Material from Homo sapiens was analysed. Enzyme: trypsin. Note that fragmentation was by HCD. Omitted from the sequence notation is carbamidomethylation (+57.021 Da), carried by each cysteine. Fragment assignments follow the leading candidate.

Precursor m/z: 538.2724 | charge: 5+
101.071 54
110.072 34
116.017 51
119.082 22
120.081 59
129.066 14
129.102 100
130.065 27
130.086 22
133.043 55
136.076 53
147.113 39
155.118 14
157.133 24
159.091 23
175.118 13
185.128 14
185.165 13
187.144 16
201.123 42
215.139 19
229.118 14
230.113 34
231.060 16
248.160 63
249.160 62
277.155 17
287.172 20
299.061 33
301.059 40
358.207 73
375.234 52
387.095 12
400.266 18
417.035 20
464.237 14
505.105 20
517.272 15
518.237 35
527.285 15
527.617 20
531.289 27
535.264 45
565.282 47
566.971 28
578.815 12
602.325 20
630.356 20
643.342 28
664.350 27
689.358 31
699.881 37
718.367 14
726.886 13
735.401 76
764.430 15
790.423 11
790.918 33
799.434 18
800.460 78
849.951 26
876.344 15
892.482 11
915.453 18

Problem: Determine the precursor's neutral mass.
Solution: 2686.326 Da, where the mass equals 5 times (m/z − 1.00728).

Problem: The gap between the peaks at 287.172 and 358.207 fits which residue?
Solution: Gap of 71.035 observed, consistent with residue mass 71.037 for alanine (A).

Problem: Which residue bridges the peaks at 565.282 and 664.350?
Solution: The step is 99.068; valine (V) has residue mass 99.068 and matches it.

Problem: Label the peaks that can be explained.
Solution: imm(Q) at 101.071, imm(H) at 110.072, y1-H2O at 129.102, y1-NH3 at 130.086, imm(C(cam)) at 133.043, y1 at 147.113, internal SAA at 230.113, y2 at 248.160, b3 at 287.172, b4 at 358.207, y4 at 464.237, b5 at 518.237, y5 at 565.282, y15^3 at 566.971, y10^2 at 578.815, y11^2 at 643.342, y6 at 664.350, y12^2 at 699.881, y13-NH3^2 at 726.886, y13^2 at 735.401, y14-H2O^2 at 790.423, y14-NH3^2 at 790.918, y14^2 at 799.434, y15^2 at 849.951, b8 at 876.344, y8 at 915.453

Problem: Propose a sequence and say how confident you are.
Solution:
1. KSAACQDDLTQALEKLNHVTSETK (99%)

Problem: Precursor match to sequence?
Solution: Theoretical m/z 538.2719; mass error +0.9 ppm.

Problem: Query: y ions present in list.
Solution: y1, y2, y4, y5, y6, y8, y10, y11, y12, y13, y14 and y15.